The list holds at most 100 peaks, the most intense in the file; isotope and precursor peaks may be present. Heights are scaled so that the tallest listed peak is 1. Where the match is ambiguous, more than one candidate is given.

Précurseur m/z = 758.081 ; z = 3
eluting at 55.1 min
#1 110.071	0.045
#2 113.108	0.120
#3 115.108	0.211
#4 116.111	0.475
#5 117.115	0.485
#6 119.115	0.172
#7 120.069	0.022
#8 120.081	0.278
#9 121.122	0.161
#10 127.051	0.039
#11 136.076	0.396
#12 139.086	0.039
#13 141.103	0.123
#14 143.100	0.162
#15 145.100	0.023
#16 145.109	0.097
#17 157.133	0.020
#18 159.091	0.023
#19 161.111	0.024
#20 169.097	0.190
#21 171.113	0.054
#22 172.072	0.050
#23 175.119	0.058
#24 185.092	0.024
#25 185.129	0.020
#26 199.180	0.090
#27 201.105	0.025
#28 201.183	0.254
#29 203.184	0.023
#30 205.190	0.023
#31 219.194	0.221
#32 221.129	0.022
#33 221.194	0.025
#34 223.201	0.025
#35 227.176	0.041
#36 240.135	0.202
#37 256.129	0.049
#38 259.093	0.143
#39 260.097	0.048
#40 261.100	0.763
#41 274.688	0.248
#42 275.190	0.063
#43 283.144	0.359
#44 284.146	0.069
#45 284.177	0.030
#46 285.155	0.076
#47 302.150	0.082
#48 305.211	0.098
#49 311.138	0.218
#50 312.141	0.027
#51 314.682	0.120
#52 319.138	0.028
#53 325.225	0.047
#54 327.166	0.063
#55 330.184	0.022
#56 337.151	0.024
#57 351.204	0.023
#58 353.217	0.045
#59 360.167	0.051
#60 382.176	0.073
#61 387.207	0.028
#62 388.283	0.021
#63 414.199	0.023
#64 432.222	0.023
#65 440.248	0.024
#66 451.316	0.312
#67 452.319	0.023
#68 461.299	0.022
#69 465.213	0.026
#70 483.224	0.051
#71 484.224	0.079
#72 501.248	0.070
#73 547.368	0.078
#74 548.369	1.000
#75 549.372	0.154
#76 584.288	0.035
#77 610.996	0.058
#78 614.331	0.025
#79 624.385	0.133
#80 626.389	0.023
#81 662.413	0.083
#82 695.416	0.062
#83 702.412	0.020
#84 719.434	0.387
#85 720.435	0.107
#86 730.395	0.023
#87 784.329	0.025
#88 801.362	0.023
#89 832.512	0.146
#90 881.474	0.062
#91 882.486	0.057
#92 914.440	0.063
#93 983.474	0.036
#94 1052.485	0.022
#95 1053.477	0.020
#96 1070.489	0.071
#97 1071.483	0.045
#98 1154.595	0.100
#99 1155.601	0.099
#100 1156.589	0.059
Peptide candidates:
1. YFATFGNLSSPAAIIGNPK[+304.2054] [0.99]
Formula: C99[13C]7H162N25[15N]O29 | Monoisotopic mass: 2271.2206 Da | Matched intensity: 63% | Bond coverage: 10 of 18 | Neutral mass: 2271.221 Da | Order not fixed by the main ion series: Y1-F2, F5-N7, S9-I14
Labelled peaks: 113.108 reporter; 115.108 reporter; 116.111 reporter; 117.115 reporter; 119.115 reporter; 121.122 reporter; 136.076 immonium Y; 141.103 internal-PA-CO; 157.133 internal-AI-CO; 169.097 internal-PA; 171.113 internal-IG; 172.072 internal-GN; 185.092 internal-SP; 185.129 internal-AI; 199.180 internal-II-CO; 227.176 internal-II; 240.135 internal-PAA; 256.129 internal-SPA; 274.688 y2²⁺; 275.190 y2²⁺ isotope; 283.144 a2; 284.146 a2 isotope; 285.155 internal-GNL; 305.211 intact tag; 311.138 b2; 312.141 b2 isotope; 319.138 internal-FGN; 327.166 internal-SPAA; 353.217 internal-PAAI; 382.176 b3; 432.222 internal-FGNL; 451.316 y1; 452.319 y1 isotope; 465.213 b4-H2O; 483.224 b4; 548.369 y2; 549.372 y2 isotope; 662.413 y3; 702.412 y4-NH3; 719.434 y4; 720.435 y4 isotope; 784.329 b7-NH3; 801.362 b7; 832.512 y5; 914.440 b8; 1070.489 b10-H2O; 1071.483 b10-H2O isotope

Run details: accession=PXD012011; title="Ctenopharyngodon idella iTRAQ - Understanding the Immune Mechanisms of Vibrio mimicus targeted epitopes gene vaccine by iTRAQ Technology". The sample was obtained from Ctenopharyngodon idella. The digestion used trypsin. Data were collected on Q Exactive.